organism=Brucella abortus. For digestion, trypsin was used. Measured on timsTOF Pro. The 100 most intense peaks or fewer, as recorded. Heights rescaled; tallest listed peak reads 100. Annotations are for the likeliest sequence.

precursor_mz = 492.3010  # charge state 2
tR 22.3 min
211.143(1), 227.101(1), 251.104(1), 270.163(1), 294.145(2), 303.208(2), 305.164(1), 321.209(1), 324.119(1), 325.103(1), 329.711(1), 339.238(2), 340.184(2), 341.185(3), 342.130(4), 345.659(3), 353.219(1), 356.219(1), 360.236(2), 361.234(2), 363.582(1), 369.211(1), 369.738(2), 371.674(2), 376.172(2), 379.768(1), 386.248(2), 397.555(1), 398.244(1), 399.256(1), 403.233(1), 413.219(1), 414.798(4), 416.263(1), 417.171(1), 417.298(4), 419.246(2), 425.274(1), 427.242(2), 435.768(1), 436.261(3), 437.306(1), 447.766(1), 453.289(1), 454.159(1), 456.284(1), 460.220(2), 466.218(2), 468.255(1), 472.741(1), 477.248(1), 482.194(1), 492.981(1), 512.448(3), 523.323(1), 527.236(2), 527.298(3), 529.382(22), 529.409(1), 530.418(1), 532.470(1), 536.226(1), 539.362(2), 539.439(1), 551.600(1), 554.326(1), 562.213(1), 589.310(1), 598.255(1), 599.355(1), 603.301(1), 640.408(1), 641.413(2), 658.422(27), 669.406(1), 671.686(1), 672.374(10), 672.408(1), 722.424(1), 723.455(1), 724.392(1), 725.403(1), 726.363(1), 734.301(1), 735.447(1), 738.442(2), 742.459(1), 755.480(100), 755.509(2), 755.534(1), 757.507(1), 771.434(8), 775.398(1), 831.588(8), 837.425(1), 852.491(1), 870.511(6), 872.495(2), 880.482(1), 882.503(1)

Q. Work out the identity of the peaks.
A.
| m/z | ion |
|---|---|
| 227.101 | PE internal |
| 303.208 | y2 |
| 321.209 | y5-NH3 2+ |
| 324.119 | DPE-H2O internal |
| 329.711 | y5 2+ |
| 340.184 | PEL internal |
| 342.130 | DPE internal |
| 356.219 | ELL internal |
| 427.242 | y7-NH3 2+ |
| 529.382 | y4 |
| 640.408 | y5-H2O |
| 658.422 | y5 |
| 738.442 | y6-NH3 |
| 755.480 | y6 |
| 852.491 | y7-H2O |
| 870.511 | y7 |

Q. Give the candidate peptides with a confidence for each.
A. {"IDPELLKR": "high"}